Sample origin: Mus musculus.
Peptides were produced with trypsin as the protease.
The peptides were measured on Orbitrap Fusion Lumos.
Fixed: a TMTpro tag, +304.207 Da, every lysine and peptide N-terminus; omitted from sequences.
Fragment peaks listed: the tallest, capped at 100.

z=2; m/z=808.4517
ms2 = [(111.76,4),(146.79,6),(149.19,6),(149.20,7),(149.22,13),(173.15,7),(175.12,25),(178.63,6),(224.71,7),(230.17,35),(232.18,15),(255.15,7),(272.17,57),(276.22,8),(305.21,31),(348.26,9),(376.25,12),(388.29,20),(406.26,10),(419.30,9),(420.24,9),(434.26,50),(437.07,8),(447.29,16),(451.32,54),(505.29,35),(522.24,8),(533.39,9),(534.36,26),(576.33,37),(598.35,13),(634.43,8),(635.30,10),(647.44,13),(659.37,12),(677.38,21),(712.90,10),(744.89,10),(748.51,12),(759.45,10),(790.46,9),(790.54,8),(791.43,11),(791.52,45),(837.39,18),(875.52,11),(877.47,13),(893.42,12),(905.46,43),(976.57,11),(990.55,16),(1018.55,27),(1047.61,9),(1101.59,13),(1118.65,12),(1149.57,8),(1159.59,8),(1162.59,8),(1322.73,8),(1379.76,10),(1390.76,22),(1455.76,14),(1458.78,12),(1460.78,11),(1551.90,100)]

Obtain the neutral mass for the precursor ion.
M = (m/z − 1.00728) × 2 = 1614.889 Da.

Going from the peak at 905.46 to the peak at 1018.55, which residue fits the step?
The residue matching the gap of 113.09 is leucine or isoleucine (L/I), residue mass 113.08.

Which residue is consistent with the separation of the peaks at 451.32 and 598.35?
It works out to 147.03, which fits methionine (M) with oxidation (residue mass 147.04).

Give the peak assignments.
451.32 (y1 +K), 598.35 (y2 +M[Oxidation]), 434.26 (b1 +E), 505.29 (b2 +A), 576.33 (b3 +A), 677.38 (b4 +T), 905.46 (b6 +NN), 1018.55 (b7 +L), 534.36 (y2-CH4SO), 647.44 (y3-CH4SO), 875.52 (y5-CH4SO), 976.57 (y6-CH4SO), 1047.61 (y7-CH4SO), 1118.65 (y8-CH4SO), 659.37 (b4-H2O), 406.26 (a1), 877.47 (a6), 990.55 (a7), 305.21 (whole tag)

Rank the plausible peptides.
EAATNNLM[Oxidation]K
Estimated confidence: 99%
Alternatives: none

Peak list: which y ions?
y1 and y2.

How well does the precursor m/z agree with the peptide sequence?
We calculate m/z 808.4521, so the error is -0.5 ppm.

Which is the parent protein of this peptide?
Serine/threonine-protein phosphatase 2A 65 kDa regulatory subunit A beta isoform (Ppp2r1b, Q7TNP2), residues 472 to 480.

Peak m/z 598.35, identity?
The peak at m/z 598.35 belongs to y2, i.e. the last 2 residues (MK), charge 1+.